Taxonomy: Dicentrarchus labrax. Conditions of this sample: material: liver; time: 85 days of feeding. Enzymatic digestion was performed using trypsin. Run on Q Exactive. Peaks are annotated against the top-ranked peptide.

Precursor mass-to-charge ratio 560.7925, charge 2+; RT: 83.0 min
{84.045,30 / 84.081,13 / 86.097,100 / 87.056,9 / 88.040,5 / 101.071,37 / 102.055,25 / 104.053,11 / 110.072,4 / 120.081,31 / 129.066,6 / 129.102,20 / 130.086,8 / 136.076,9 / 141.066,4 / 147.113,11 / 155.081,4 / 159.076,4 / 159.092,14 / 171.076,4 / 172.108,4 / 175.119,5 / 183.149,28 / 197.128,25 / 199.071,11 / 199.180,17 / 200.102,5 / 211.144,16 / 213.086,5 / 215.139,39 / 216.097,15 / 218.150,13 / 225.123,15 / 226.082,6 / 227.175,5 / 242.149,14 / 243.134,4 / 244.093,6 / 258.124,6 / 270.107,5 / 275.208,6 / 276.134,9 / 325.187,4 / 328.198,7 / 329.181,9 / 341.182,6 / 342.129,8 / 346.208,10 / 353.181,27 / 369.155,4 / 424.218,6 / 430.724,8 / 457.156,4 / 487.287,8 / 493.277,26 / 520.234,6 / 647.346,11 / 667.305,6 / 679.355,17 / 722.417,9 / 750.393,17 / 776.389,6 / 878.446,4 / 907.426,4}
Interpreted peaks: {"147.113": "y1 +K", "218.150": "y2 +A", "346.208": "y3 +Q", "493.277": "y4 +F", "679.355": "y5 +W", "750.393": "y6 +A", "878.446": "y7 +Q", "243.134": "b2 +EL", "129.102": "y1-H2O", "130.086": "y1-NH3", "328.198": "y3-H2O", "329.181": "y3-NH3", "225.123": "b2-H2O", "353.181": "b3-H2O", "424.218": "b4-H2O", "102.055": "a1", "215.139": "a2", "172.108": "int(QA-CO)", "200.102": "int(QA)", "242.149": "int(LQ)", "258.124": "int(AW)", "276.134": "int(FQ)", "84.045": "immonium E-H2O", "84.081": "immonium K-NH3", "86.097": "immonium L/I", "101.071": "immonium Q", "120.081": "immonium F", "159.092": "immonium W"}
Putative IDs:
* ELQAWFQAK (confident, 99%)
Modifications: none; Theoretical neutral mass: 1119.5713 Da; Precursor mass error: -0.8 ppm; Explained intensity: 64%; Protein match: Keratin 15 (krt15, A0A8C4IKQ3); Protein positions: 292-300